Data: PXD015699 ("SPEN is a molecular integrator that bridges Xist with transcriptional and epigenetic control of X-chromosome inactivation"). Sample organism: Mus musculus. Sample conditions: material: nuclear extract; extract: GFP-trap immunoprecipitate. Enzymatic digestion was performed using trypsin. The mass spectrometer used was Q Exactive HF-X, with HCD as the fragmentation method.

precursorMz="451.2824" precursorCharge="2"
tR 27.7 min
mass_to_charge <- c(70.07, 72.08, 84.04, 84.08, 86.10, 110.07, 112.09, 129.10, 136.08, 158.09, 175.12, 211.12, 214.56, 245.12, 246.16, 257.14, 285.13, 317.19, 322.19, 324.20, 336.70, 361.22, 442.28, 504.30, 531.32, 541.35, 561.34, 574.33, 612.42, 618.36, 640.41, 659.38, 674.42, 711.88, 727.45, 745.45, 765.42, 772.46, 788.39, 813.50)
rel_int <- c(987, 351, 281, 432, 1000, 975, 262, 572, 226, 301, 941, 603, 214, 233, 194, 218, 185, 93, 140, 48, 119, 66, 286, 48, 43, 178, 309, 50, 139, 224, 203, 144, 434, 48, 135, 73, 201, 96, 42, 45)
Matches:
* ARLSLVSR, almost certain, 99%
Modifications: none | Chemical formula: C38H72N14O11 | Theoretical neutral mass: 900.5505 Da | Error: -0.3 ppm | Intensity explained: 50% | Source protein: Myb-binding protein 1A (Mybbp1a, Q7TPV4) | Residues: 1315-1322 | Stretches of unproven order: A1-R2, S4-L5
Fragment annotation: 72.08 (immonium V), 86.10 (immonium L/I), 112.09 (immonium R-NH3), 158.09 (y_1-NH3), 175.12 (y_1), 211.12 (b_2-NH3), 245.12 (y_2-NH3), 324.20 (b_3-NH3), 361.22 (y_3), 442.28 (precursor-H2O^2), 541.35 (b_5), 561.34 (y_5), 612.42 (a_6), 640.41 (b_6), 674.42 (y_6), 727.45 (b_7), 813.50 (y_7-NH3)